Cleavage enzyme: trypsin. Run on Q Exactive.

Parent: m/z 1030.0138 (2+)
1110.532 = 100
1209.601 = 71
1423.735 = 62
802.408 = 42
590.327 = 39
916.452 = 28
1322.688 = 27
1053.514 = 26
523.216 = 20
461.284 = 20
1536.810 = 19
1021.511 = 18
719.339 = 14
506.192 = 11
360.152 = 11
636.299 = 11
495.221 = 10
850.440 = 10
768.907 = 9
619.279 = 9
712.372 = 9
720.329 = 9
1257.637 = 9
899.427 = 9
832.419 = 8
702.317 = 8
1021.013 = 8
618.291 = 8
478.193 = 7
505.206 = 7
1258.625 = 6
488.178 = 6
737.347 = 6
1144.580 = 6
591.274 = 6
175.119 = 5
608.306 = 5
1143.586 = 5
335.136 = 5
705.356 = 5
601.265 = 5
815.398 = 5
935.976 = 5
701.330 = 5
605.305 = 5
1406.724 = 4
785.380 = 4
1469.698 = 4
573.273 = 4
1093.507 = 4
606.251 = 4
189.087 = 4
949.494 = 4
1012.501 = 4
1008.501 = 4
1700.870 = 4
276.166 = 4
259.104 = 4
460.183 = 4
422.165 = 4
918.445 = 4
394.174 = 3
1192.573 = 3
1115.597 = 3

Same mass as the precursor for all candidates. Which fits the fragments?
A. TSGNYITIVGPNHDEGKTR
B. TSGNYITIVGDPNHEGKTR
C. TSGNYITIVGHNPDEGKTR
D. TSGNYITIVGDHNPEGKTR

Option C. For the b and y ions, the match counts are 23 for A, 22 for B, 27 for C and 23 for D.

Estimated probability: 99%
Peak labels:
175.119 → y1
189.087 → b2
259.104 → int SGN
276.166 → y2
335.136 → int GNY
360.152 → b4
422.165 → int SGNY
461.284 → y4
495.221 → a5
505.206 → b5-H2O
506.192 → b5-NH3
523.216 → b5
590.327 → y5
605.305 → y11²⁺
608.306 → a6
618.291 → b6-H2O
619.279 → b6-NH3
636.299 → b6
705.356 → y6
712.372 → y13²⁺
719.339 → b7-H2O
720.329 → b7-NH3
737.347 → b7
768.907 → y14²⁺
785.380 → y7-NH3
802.408 → y7
832.419 → b8-H2O
850.440 → b8
899.427 → y8-NH3
916.452 → y8
935.976 → y17²⁺
949.494 → b9
1021.013 → prec-H2O²⁺
1021.511 → prec-NH3²⁺
1053.514 → y9
1093.507 → y10-NH3
1110.532 → y10
1143.586 → b11
1144.580 → b11+i
1192.573 → y11-NH3
1209.601 → y11
1257.637 → b12
1322.688 → y12
1406.724 → y13-NH3
1423.735 → y13
1469.698 → b14
1536.810 → y14